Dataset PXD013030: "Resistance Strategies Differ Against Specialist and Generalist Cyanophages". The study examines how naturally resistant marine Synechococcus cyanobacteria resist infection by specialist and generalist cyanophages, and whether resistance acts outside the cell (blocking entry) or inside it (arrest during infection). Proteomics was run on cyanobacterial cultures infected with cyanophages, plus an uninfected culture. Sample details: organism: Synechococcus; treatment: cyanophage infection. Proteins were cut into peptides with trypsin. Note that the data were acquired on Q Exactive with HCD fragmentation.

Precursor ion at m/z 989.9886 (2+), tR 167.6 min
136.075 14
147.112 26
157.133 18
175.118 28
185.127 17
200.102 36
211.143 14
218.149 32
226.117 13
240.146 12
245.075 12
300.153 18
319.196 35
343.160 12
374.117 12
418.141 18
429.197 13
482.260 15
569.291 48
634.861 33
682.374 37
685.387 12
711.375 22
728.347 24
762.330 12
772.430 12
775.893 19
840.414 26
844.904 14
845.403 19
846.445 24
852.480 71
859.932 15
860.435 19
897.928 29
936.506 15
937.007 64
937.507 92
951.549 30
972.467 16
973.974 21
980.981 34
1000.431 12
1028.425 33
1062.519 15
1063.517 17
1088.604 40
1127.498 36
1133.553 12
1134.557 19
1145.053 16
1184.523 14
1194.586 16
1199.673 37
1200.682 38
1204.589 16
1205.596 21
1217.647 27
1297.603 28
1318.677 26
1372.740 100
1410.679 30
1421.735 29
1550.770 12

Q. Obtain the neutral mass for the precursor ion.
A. First m/z − 1.00728, then × 2: 1977.963 Da.

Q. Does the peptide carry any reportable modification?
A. No modifications to list.

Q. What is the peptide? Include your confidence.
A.
1. ALDEEGFEHVGIISYTAK, probability 0.99

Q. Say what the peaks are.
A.
| m/z | ion |
|---|---|
| 136.075 | immonium Y |
| 147.112 | y1 |
| 157.133 | a2 |
| 185.127 | b2 |
| 218.149 | y2 |
| 245.075 | internal-DE |
| 300.153 | b3 |
| 319.196 | y3 |
| 374.117 | internal-DEE |
| 429.197 | b4 |
| 482.260 | y4 |
| 569.291 | y5 |
| 682.374 | y6 |
| 711.375 | y13(2+) |
| 762.330 | b7 |
| 775.893 | y14(2+) |
| 840.414 | y15(2+) |
| 852.480 | y8 |
| 897.928 | y16(2+) |
| 951.549 | y9 |
| 980.981 | p-H2O(2+) |
| 1000.431 | a9 |
| 1028.425 | b9 |
| 1088.604 | y10 |
| 1127.498 | b10 |
| 1184.523 | b11 |
| 1217.647 | y11 |
| 1297.603 | b12 |
| 1410.679 | b13 |
| 1421.735 | y13 |
| 1550.770 | y14 |